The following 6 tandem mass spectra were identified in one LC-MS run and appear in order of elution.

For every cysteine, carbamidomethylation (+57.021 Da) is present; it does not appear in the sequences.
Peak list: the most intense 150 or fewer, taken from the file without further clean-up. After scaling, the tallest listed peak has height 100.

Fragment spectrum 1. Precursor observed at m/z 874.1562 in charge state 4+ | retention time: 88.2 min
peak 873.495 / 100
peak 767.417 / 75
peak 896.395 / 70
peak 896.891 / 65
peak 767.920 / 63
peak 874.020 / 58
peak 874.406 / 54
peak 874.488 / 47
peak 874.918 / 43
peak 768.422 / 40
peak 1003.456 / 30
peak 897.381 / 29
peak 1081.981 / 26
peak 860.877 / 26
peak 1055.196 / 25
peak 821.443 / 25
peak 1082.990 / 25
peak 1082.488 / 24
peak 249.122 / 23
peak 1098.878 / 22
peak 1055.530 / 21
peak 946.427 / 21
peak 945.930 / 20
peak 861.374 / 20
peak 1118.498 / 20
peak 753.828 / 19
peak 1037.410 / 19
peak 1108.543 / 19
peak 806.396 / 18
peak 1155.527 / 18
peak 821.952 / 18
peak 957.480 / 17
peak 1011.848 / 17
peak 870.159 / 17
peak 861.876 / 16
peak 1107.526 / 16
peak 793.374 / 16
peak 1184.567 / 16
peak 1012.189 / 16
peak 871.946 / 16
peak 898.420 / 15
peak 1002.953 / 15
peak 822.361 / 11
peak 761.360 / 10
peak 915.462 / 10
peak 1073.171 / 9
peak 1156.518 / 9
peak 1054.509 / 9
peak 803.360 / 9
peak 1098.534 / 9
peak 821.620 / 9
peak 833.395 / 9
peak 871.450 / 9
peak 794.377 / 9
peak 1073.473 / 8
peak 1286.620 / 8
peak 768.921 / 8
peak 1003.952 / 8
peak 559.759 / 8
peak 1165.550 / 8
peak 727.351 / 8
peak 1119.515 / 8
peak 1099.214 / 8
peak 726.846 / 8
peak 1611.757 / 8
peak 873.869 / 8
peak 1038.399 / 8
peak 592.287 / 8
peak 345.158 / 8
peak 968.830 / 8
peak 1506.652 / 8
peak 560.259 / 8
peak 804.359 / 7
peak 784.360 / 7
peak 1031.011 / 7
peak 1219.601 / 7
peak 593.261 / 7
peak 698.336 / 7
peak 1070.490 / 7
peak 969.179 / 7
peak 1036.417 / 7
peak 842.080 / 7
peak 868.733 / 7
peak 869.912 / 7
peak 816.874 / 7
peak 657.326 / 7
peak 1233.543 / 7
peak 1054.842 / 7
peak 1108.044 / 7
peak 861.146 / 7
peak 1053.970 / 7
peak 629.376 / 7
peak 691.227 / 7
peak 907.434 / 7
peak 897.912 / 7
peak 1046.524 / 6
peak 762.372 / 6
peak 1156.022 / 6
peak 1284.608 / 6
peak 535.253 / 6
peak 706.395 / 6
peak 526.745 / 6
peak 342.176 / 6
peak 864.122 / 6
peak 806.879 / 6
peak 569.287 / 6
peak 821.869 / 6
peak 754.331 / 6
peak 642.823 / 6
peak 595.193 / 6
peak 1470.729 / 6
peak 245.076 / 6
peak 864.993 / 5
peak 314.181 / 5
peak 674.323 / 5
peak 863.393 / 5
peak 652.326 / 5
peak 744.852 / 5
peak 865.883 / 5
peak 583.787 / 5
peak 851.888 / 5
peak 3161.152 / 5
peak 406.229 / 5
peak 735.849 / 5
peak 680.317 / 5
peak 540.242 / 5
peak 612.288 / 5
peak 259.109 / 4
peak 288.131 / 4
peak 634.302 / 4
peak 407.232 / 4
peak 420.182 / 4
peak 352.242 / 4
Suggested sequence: EFGGGHIKDELFGTNVADVCLDGYHSHMTSAK via the M+1 peak 0.99
Protein: ADF-H domain-containing protein (NEMVEDRAFT_v1g181605, A7RT59)
Residues whose order the peaks leave open: E1-I7, K8-E10, G13-T14, C20-L21, G23-Y24, H27-M28, T29-K32
Peaks accounted for:
y4 406.229
y6 674.323
y7 761.360
y8 898.420
y10 1118.498
y10^2 559.759
y11 1233.543
y13 1506.652
y13^2 753.828
y14^2 803.360
y15^2 860.877
y16^2 896.395
y17^2 945.930
y18^2 1002.953
y20^2 1081.981
y21^2 1155.527
b7 698.336
b10 1070.490
b11^2 592.287
b14^2 744.852
y20-NH3^2 1073.473
b2-H2O 259.109
b7-H2O 680.317
b10-H2O^2 526.745
b11-H2O 1165.550
b11-NH3^2 583.787
b14-H2O 1470.729
b14-H2O^2 735.849
b15-NH3^2 793.374
a2 249.122
y10^2+i 560.259
y13^2+i 754.331
y15^2+i 861.374
y15^2+2i 861.876
y16^2+i 896.891
y17^2+i 946.427
y18^2+i 1003.456
y18^2+2i 1003.952
y20^2+i 1082.488
y20^2+2i 1082.990
y21^2+i 1156.022
y21^2+2i 1156.518

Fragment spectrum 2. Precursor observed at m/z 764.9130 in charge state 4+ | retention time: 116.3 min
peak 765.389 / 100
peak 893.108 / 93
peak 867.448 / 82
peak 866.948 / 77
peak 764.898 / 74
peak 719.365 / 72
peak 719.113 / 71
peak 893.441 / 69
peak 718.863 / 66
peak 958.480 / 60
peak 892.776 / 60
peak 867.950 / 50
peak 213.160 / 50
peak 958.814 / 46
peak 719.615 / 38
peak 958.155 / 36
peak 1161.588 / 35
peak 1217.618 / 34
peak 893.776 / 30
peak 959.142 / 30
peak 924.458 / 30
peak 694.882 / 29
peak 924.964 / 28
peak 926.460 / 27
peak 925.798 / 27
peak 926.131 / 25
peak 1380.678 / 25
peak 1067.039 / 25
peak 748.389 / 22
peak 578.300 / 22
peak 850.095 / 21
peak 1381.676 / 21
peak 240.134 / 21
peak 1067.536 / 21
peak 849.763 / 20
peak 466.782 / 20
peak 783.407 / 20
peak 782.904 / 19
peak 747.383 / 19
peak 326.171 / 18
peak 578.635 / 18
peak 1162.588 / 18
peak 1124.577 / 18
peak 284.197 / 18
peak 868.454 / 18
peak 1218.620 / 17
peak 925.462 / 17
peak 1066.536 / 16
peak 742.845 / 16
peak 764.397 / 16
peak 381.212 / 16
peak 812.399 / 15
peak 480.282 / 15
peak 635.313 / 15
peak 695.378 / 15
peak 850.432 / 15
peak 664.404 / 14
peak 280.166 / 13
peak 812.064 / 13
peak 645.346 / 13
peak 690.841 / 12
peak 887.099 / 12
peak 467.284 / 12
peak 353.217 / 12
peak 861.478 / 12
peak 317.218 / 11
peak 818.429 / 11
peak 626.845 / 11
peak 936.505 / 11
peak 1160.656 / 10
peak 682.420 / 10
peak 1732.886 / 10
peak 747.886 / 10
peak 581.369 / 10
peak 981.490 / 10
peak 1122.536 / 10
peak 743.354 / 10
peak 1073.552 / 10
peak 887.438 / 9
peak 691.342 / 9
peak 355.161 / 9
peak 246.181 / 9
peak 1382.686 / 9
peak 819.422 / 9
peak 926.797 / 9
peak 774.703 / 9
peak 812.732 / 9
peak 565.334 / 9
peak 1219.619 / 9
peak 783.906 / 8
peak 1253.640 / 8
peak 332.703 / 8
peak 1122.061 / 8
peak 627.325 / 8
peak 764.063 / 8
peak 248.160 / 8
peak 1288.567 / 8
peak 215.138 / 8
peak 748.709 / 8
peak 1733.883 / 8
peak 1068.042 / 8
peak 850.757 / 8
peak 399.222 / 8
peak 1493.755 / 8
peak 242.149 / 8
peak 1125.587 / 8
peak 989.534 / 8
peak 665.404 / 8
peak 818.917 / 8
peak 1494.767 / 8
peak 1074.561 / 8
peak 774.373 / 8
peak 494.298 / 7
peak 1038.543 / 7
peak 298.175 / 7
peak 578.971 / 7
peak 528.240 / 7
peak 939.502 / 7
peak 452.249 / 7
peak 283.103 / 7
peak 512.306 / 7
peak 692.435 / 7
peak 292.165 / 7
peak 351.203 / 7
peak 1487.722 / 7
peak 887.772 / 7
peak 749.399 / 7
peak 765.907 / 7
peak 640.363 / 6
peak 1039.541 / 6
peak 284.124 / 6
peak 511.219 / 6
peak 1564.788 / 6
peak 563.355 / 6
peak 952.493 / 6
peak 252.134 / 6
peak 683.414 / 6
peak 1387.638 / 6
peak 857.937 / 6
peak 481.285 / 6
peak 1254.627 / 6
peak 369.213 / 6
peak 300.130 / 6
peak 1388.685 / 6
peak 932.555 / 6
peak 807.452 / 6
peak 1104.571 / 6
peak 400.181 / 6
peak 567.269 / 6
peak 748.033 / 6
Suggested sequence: IVAPTVTLQGNLDPAALYGSHEDIVYAVK via the M+2 peak 0.98
Protein: Uroporphyrinogen decarboxylase (NEMVEDRAFT_v1g190553, A7SJQ0)
Residues whose order the peaks leave open: I1-V2, P4-V6, L8-Q9, G10-L12, G19-S20, I24-V25, V28-K29
Peaks accounted for:
y2 246.181
y3 317.218
y4 480.282
y6 692.435
y7 807.452
y8 936.505
y9 1073.552
y11 1217.618
y12 1380.678
y12^2 690.841
y13 1493.755
y13^2 747.383
y14 1564.788
y14^2 782.904
y15^2 818.429
y16 1732.886
y16^2 866.948
y16^3 578.300
y17^2 924.458
y20^2 1066.536
b2 213.160
b3 284.197
b6 581.369
b7 682.420
b22^2 1124.577
y16-H2O^2 857.937
y21-NH3^2 1122.061
b6-H2O 563.355
b7-H2O 664.404
int(PAA) 240.134
int(PTV-H2O) 280.166
int(DPA) 284.124
int(PTV) 298.175
int(QGN) 300.130
int(LDP) 326.171
int(PAAL) 353.217
int(DPAA) 355.161
int(VAPT) 369.213
int(PTVT) 399.222
int(GNLD) 400.181
int(PTVTL) 512.306
int(PTVTLQ) 640.363
y4+i 481.285
y16^3+i 578.635
y16^3+2i 578.971
b7-H2O+i 665.404
y12^2+i 691.342
y13^2+i 747.886
y13^2+2i 748.389
y14^2+i 783.407
y14^2+2i 783.906
y16^2+i 867.448
y16^2+2i 867.950
y16^2+3i 868.454
y17^2+i 924.964
y17^2+2i 925.462
y20^2+i 1067.039
y20^2+2i 1067.536
y20^2+3i 1068.042
y9+i 1074.561
y11+i 1218.620
y11+2i 1219.619
y12+i 1381.676
y12+2i 1382.686
y13+i 1494.767
y16+i 1733.883

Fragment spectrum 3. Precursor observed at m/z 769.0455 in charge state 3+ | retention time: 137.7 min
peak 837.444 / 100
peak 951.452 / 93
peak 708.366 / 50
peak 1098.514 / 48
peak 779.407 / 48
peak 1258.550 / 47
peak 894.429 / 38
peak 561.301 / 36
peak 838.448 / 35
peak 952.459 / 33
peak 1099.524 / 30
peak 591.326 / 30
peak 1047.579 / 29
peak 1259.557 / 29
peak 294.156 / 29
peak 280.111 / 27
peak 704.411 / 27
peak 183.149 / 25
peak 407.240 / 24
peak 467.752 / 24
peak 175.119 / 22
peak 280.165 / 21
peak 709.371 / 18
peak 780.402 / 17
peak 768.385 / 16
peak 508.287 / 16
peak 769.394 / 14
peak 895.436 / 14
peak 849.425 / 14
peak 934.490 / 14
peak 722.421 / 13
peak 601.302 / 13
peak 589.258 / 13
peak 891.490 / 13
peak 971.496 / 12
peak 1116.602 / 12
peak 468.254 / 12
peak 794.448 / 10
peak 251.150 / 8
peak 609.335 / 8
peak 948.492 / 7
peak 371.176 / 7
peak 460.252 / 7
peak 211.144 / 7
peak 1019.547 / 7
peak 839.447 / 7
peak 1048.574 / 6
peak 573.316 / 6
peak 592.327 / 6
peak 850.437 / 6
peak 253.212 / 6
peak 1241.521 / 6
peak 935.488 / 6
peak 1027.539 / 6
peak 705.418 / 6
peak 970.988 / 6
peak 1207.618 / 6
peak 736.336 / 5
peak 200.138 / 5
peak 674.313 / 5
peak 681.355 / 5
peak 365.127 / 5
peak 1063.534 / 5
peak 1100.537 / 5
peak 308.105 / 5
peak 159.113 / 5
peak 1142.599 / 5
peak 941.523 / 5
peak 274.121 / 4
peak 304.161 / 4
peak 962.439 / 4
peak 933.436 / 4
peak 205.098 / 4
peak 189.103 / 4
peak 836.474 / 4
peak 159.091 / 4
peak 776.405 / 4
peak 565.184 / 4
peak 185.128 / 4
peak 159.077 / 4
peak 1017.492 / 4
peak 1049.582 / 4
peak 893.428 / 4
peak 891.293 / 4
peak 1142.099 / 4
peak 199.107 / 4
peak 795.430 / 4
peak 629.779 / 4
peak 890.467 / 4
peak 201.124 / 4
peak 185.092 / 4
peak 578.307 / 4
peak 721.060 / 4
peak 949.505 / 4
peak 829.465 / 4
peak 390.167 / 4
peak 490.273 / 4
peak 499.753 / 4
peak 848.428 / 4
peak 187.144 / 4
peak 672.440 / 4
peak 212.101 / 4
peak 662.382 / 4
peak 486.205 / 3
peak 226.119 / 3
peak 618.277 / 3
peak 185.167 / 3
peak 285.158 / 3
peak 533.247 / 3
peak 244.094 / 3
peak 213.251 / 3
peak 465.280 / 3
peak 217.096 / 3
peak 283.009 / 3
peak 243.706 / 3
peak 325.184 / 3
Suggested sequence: [Carbamyl]-LHLTTIDPICFGDAFTGVER 0.85
Protein: Vitellogenin (NEMVEDRAFT_v1g205229, A7S177)
Residues whose order the peaks leave open: L1-H2, G17-V18
Peaks accounted for:
y1 175.119
y2 304.161
y4 460.252
y5 561.301
y6 708.366
y7 779.407
y8 894.429
y9 951.452
y10 1098.514
y11 1258.550
y11^2 629.779
b2 294.156
b3 407.240
b4 508.287
b5 609.335
b6 722.421
b7 837.444
b8 934.490
b8^2 467.752
b9 1047.579
b10 1207.618
y9-H2O 933.436
y11-NH3 1241.521
b4-H2O 490.273
b5-H2O 591.326
b6-H2O 704.411
int(TG) 159.077
int(PI-CO) 183.149
int(FG) 205.098
int(PI) 211.144
int(GDA) 244.094
int(HL) 251.150
int(IC) 274.121
int(CF-CO) 280.111
int(CF) 308.105
int(CFG) 365.127
int(PIC) 371.176
b8^2+i 468.254
b5-H2O+i 592.327
b6-H2O+i 705.418
y6+i 709.371
b7+i 838.448
b7+2i 839.447
y8+i 895.436
b8+i 935.488
y9+i 952.459
b9+i 1048.574
b9+2i 1049.582
y10+i 1099.524
y11+i 1259.557

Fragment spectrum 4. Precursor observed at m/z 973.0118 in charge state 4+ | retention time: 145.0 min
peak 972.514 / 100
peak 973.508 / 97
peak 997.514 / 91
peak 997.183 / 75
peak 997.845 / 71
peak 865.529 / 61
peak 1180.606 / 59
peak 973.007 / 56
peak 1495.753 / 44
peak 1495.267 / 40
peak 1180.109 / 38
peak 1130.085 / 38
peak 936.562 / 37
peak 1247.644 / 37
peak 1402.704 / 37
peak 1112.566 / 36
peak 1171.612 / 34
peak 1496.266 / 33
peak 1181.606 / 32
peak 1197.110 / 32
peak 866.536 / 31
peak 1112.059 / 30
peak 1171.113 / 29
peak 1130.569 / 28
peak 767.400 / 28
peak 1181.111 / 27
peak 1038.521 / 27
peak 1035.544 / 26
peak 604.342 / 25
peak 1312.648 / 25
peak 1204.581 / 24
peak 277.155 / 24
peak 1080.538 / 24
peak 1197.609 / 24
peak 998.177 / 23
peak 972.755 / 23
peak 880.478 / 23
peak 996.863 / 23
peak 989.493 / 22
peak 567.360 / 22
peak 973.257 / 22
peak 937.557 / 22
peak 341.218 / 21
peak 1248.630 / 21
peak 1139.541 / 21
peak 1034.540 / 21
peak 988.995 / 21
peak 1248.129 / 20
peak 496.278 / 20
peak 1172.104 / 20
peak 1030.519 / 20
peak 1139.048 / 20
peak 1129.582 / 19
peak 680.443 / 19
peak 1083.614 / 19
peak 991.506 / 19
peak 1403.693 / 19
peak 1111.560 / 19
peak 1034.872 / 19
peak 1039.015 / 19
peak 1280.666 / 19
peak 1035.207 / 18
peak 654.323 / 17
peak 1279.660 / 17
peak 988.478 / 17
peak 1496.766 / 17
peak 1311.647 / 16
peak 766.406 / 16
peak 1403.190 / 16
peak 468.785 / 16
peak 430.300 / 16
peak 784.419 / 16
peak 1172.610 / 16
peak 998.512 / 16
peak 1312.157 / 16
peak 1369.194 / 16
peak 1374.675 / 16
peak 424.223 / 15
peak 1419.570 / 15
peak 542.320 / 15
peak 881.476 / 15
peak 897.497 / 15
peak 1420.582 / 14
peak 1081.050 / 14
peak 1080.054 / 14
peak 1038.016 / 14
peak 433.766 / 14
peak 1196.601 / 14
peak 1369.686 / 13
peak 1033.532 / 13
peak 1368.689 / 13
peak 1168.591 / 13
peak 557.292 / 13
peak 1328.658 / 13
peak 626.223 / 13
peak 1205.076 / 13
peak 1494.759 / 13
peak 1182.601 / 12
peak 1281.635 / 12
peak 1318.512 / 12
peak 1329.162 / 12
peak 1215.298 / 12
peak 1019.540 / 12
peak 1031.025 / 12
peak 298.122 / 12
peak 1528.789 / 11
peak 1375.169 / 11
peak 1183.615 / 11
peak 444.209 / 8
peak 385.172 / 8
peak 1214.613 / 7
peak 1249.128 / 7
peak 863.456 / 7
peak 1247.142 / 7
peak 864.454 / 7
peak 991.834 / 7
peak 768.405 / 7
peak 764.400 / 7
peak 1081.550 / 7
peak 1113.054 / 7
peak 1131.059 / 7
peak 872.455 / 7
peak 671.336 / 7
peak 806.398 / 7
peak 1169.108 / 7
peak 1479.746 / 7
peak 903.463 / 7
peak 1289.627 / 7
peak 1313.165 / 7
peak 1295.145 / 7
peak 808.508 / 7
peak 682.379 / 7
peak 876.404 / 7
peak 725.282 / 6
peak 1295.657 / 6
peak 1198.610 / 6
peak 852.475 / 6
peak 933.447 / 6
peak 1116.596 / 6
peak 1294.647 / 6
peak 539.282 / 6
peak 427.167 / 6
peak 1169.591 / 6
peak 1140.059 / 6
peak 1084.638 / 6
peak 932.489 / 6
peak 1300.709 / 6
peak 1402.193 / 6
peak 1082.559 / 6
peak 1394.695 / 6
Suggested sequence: YIFVNWKMVEVLAEEAHVVTPMSEFAGQIHAIVK via the M+3 peak 0.90
Protein: Vitellogenin (NEMVEDRAFT_v1g205229, A7S177)
Residues whose order the peaks leave open: Y1-I2, V4-H17, P21-E24, A31-K34
Peaks accounted for:
y4 430.300
y5 567.360
y6 680.443
y7 808.508
y8 865.529
y9 936.562
y9^2 468.785
y10^2 542.320
y14^2 764.400
b2 277.155
b3 424.223
b17^2 1030.519
b18^2 1080.054
b19^2 1129.582
b20^2 1180.109
b24^2 1402.193
y24-H2O^2 1279.660
b20-H2O^2 1171.113
b23-H2O^2 1328.658
y8+i 866.536
y9+i 937.557
b17^2+i 1031.025
b19^2+i 1130.085
b20-H2O^2+i 1171.612
b20-H2O^2+2i 1172.104
b20-H2O^2+3i 1172.610
b20^2+i 1180.606
b20^2+2i 1181.111
b20^2+3i 1181.606
b23-H2O^2+i 1329.162
b24^2+i 1402.704

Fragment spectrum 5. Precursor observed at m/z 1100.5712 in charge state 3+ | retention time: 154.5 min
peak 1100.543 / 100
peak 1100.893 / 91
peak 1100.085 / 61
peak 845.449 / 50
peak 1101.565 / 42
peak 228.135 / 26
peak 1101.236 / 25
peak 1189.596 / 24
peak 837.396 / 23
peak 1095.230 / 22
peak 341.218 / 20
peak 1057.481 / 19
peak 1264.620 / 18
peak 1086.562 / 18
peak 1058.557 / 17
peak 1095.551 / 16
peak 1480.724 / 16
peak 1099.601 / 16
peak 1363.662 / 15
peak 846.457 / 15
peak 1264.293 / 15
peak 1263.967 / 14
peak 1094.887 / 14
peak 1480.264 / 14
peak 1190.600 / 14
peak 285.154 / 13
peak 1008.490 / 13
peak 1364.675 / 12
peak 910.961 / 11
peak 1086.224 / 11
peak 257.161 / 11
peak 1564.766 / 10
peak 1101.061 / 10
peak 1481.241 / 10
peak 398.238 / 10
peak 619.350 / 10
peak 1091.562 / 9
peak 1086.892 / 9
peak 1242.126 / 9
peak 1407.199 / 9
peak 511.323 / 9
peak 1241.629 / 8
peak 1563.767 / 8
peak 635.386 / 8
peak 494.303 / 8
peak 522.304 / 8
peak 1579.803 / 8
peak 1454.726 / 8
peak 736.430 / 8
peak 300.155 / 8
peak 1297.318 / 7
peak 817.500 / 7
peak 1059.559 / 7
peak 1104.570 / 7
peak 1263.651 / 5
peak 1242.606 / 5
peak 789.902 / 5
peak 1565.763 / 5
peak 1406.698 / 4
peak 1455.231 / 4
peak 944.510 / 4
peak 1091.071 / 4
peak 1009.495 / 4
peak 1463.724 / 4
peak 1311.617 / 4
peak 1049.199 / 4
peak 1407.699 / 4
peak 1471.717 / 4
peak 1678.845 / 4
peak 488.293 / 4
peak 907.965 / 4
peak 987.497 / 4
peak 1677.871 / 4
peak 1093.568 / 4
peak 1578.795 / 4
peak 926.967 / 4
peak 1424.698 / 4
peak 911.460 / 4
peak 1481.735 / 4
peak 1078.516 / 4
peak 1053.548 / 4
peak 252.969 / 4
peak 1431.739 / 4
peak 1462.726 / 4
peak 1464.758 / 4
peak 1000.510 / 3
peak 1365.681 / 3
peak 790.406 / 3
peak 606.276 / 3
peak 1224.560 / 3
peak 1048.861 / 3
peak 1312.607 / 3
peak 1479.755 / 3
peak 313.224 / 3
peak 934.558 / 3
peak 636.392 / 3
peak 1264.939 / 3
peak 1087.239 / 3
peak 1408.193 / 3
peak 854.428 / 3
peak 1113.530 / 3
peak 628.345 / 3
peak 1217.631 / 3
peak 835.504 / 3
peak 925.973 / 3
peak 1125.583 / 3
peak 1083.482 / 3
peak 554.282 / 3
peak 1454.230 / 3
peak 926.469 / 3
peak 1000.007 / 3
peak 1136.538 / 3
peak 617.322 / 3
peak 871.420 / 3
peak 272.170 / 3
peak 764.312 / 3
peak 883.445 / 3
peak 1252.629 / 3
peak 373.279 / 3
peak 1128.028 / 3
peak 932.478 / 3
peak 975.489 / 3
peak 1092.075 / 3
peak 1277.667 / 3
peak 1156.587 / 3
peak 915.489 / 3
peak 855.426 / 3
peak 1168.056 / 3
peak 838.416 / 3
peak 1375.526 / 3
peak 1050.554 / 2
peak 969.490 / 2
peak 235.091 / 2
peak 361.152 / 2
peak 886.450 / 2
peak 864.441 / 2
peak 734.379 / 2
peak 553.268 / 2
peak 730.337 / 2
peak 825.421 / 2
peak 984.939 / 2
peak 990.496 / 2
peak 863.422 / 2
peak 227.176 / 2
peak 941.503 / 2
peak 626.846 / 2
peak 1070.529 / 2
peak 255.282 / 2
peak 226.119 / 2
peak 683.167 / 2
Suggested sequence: [Carbamyl]-LAIFSDKFQTGLDLEFNKMNVPESFLPR 0.85
Protein: Vitellogenin (NEMVEDRAFT_v1g205229, A7S177)
Residues whose order the peaks leave open: L1-A2, S5-K7, F8-Q9, G11-D13, N17-K18, P22-E23, S24-L26, P27-R28
Peaks accounted for:
y2 272.170
y5 619.350
y7 845.449
y8 944.510
y9 1058.557
y10 1189.596
y12 1431.739
y13 1578.795
y13^2 789.902
y14^2 854.428
y15^2 910.961
y18^2 1053.548
y21^2 1241.629
y24^2 1406.698
y25^2 1480.264
b2 228.135
b3 341.218
b4 488.293
b9 1093.568
b13 1479.755
y19-NH3^2 1095.551
y25-NH3^2 1471.717
y27-NH3^2 1563.767
b11-H2O^2 617.322
b13-NH3 1462.726
b16-H2O^2 925.973
a3 313.224
prec-NH3^3 1094.887
y13^2+i 790.406
y7+i 846.457
y15^2+i 911.460
b16-H2O^2+i 926.469
b16-H2O^2+2i 926.967
y9+i 1059.559
prec-NH3^3+i 1095.230
y10+i 1190.600
y21^2+i 1242.126
y24^2+i 1407.199
y24^2+2i 1407.699
y24^2+3i 1408.193
b13-NH3+i 1463.724

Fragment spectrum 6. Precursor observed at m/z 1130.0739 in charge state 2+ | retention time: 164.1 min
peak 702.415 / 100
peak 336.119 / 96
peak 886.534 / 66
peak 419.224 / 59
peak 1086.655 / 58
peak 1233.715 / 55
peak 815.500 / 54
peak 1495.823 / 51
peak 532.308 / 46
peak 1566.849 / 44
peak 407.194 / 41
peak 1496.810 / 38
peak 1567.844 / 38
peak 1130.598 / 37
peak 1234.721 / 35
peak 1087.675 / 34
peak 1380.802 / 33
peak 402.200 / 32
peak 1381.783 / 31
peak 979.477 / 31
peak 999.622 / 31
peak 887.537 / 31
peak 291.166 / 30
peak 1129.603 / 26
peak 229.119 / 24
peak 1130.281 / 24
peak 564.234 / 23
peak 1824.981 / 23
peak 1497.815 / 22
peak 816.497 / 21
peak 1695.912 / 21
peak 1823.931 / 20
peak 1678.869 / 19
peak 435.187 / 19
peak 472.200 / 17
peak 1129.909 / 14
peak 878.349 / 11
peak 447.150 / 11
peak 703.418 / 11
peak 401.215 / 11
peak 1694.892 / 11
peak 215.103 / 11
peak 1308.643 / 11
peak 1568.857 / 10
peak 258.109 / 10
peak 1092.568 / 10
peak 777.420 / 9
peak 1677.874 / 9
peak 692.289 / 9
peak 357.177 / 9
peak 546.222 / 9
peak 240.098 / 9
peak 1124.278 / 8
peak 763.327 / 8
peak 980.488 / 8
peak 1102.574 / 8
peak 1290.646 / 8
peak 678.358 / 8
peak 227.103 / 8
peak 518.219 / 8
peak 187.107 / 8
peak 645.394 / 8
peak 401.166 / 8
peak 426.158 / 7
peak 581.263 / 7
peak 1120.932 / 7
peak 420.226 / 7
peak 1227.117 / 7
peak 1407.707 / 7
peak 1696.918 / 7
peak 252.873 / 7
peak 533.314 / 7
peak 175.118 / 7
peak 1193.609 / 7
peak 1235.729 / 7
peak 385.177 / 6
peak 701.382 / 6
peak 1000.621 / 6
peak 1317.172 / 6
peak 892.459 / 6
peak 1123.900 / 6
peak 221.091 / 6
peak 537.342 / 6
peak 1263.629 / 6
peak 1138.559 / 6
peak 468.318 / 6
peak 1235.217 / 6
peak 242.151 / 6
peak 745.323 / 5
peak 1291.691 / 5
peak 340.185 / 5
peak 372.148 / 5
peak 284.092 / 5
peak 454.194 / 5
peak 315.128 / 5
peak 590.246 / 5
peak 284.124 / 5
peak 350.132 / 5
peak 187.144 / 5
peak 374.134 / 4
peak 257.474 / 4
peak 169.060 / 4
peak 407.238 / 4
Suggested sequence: YGDVEQAN[Deamidated]FFSLALGLIQGSK via the M+1 peak 0.90
Protein: NADH-ubiquinone oxidoreductase 75 kDa subunit, mitochondrial (NEMVEDRAFT_v1g226219, A7RI03)
Residues whose order the peaks leave open: Y1-G2, G19-K21
Peaks accounted for:
y3 291.166
y4 419.224
y5 532.308
y6 645.394
y7 702.415
y8 815.500
y9 886.534
y10 999.622
y11 1086.655
y12 1233.715
y13 1380.802
y14 1495.823
y15 1566.849
y16 1694.892
y17 1823.931
b2 221.091
b3 336.119
b4 435.187
b5 564.234
b6 692.289
b7 763.327
b8 878.349
y4-H2O 401.215
y4-NH3 402.200
y16-NH3 1677.874
b5-H2O 546.222
b7-H2O 745.323
a4 407.194
int(DV-CO) 187.107
int(DV) 215.103
int(VE) 229.119
int(EQ-H2O) 240.098
int(IQ) 242.151
int(EQ) 258.109
int(QAN[Deamidated]) 315.128
int(VEQ) 357.177
int(GDVE) 401.166
int(DVEQ) 472.200
y4+i 420.226
y5+i 533.314
y7+i 703.418
y8+i 816.497
y9+i 887.537
y10+i 1000.621
y12+i 1234.721
y12+2i 1235.729
y15+i 1567.844
y15+2i 1568.857
y16-NH3+i 1678.869

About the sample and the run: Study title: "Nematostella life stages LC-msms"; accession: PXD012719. Species: Nematostella vectensis. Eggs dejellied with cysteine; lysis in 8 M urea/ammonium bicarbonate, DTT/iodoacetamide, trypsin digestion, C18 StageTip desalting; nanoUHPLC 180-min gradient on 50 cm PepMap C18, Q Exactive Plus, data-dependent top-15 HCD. The enzyme used for digestion was trypsin. The experiment used HCD for fragmentation.